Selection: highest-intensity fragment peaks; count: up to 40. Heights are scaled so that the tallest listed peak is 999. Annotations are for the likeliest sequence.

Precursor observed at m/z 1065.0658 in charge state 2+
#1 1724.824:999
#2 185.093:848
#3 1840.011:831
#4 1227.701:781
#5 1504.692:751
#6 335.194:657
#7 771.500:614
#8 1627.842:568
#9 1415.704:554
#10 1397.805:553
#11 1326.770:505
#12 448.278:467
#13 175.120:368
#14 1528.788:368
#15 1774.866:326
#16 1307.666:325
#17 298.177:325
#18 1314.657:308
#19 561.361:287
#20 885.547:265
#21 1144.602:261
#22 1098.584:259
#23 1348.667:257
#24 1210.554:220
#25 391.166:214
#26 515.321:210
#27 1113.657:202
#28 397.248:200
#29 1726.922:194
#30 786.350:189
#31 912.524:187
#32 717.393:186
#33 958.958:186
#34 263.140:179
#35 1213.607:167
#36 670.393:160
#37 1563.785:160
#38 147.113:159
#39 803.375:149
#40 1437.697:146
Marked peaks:
  147.113 y1+
  335.194 y3+
  448.278 y4+
  561.361 y5+
  771.500 y7+
  885.547 y8+
  1113.657 y10+
  1227.701 y11+
  1326.770 y12+
  1397.805 y13+
  803.375 b8+
  786.350 b8-NH3+
  1437.697 b14-H2O+
  391.166 int SGVM[Oxidation]
Top candidate: VSGVM[Oxidation]NQAVNDINPLLISTK
How sure: 0.99
PTMs: oxidation on M5
Formula: C91H157N25O31S
Calculated monoisotopic mass: 2128.1198 Da
Mass error: -1.3 ppm
Bonds covered: 10 of 19
Source protein: Proteins of 100 residues with WXG (SRIMR7_31020, A0ABY3ZDS8)
Location: 16-35
Taxon: Streptomyces rimosus
Residues the ladder does not order: V1-Q7, D11-I12, P14-L15, S18-T19

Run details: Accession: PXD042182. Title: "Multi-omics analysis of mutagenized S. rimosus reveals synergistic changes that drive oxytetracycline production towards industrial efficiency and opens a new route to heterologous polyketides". Source species: Streptomyces rimosus subsp. rimosus. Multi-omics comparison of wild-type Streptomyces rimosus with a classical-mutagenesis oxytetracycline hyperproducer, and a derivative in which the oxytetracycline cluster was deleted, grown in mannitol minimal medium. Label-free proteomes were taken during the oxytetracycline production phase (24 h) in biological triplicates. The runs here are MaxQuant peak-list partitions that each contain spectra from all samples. Sample details: material: cells. Digestion enzyme: trypsin. The data come from Q Exactive HF. Processing: isotope clusters collapsed and converted to charge 1; other peaks left as measured.